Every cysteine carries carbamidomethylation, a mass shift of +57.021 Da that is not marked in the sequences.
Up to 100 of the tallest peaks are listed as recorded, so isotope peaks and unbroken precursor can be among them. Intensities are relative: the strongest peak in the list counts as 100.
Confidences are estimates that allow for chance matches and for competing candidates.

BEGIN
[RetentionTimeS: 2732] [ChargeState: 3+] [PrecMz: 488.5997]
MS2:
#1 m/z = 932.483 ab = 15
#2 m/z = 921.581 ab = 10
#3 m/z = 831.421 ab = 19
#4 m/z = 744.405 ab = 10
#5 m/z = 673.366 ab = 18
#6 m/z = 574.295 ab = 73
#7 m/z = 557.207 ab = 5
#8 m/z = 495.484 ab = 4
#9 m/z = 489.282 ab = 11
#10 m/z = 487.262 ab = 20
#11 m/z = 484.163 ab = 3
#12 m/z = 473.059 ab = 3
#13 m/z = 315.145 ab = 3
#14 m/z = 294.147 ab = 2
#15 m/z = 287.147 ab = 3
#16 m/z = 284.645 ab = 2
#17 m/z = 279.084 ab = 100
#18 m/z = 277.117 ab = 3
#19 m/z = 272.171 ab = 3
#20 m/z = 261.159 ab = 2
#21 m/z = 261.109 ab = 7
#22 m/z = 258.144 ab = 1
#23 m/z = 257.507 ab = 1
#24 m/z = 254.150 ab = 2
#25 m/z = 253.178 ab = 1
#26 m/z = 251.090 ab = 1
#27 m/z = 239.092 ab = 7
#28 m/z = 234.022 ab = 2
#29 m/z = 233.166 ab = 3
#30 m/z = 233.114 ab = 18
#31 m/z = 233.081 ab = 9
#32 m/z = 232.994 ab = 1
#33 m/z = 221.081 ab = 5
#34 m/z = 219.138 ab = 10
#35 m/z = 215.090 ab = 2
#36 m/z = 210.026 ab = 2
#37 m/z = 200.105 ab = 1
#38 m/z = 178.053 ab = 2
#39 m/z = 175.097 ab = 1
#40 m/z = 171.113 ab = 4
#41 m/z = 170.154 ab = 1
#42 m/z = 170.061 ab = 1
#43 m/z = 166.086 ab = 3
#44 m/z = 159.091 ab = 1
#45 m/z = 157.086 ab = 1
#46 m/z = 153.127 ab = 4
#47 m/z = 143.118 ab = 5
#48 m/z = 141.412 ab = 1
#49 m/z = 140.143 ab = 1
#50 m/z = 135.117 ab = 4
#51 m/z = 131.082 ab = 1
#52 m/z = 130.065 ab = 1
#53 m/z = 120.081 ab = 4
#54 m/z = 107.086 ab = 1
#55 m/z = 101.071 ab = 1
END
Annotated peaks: 272.171 y2, 574.295 y5, 673.366 y6, 744.405 y7, 831.421 y8, 932.483 y9, 254.150 b3-H2O, 131.082 a2, 258.144 SAV internal, 120.081 imm(F)
Top candidate: ASLFLTSAVSNTPR - 0.90
Mods: none | Mass error: -0.5 ppm | Backbone bonds with an ion: 6 of 13 | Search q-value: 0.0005 | Measured neutral mass: 1462.777 Da | Residues the ladder does not order: A1-L5, S10-T12, P13-R14

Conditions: Digestion protease: trypsin. Tandem mass spectra were obtained on Q Exactive.